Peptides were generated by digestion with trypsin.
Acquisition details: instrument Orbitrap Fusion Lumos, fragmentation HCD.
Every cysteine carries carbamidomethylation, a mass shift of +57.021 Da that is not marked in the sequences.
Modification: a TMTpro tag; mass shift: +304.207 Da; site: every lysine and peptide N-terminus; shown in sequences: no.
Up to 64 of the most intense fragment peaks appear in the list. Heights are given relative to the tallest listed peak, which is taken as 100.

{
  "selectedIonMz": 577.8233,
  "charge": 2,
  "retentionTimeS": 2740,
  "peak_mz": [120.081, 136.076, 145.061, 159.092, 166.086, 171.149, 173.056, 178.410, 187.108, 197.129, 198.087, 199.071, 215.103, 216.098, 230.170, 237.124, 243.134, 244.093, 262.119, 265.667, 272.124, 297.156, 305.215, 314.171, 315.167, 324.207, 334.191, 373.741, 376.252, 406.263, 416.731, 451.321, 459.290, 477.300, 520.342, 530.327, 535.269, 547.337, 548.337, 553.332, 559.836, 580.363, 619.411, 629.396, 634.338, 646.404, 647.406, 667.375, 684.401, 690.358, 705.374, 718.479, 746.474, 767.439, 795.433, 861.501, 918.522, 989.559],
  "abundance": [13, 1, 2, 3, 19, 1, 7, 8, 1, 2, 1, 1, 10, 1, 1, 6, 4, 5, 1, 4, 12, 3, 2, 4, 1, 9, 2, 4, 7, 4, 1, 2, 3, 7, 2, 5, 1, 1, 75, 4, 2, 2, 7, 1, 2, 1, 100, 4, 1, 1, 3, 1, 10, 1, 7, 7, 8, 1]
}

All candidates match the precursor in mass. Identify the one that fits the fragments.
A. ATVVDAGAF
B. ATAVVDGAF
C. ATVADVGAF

Candidate B. Matched b and y fragment ions: 7 for A, 10 for B and 8 for C.

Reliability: 0.99
Labelled peaks: 120.081 imm(F), 145.061 internal DG-28, 166.086 y1, 173.056 internal DG, 187.108 internal VD-28, 215.103 internal VD, 237.124 y2, 244.093 internal DGA, 272.124 internal VDG, 305.215 tag ion, 314.171 internal VVD, 376.252 b1, 459.290 b2-18, 477.300 b2, 520.342 a3, 530.327 b3-18, 548.337 b3, 619.411 a4, 629.396 b4-18, 647.406 b4, 718.479 a5, 746.474 b5, 861.501 b6, 918.522 b7, 989.559 b8